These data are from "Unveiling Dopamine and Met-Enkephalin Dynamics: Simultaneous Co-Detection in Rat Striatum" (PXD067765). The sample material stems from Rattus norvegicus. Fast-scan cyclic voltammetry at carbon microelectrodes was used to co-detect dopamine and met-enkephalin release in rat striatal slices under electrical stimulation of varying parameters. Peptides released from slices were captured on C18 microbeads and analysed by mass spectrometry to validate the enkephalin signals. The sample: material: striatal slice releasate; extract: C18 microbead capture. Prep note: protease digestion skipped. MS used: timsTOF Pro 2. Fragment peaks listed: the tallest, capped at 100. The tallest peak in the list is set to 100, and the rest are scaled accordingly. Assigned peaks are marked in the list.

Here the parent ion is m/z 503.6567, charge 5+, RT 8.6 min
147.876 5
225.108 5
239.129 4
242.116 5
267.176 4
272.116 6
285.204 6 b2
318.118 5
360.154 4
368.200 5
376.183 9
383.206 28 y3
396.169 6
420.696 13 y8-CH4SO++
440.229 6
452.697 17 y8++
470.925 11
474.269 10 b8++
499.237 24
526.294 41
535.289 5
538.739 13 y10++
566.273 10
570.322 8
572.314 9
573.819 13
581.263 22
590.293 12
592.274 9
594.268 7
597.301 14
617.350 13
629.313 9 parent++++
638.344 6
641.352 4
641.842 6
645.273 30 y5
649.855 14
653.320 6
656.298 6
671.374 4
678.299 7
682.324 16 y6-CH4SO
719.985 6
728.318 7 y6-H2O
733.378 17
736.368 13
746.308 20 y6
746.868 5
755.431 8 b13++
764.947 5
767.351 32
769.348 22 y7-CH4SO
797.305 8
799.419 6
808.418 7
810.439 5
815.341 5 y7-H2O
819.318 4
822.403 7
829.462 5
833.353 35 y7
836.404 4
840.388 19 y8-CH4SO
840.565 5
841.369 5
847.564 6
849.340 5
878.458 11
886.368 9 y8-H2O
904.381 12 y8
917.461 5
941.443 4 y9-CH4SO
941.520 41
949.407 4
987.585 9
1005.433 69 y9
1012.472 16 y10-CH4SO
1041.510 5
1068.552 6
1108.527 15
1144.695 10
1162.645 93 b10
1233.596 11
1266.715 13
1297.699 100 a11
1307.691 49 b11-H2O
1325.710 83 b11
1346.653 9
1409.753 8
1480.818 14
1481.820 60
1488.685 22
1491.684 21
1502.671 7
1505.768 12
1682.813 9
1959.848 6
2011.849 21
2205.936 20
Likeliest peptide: KRPSQRHGSKYLATASTM(ox)DHAR
Match confidence: 99%
Theoretical neutral mass: 2513.2670 Da | Mass error: -7.9 ppm | Share of listed intensity explained: 46% | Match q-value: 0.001 | Neutral mass: 2513.247 Da | Stretches of unproven order: K1-R2, P3-G8, S9-K10, M18-D19, H20-R22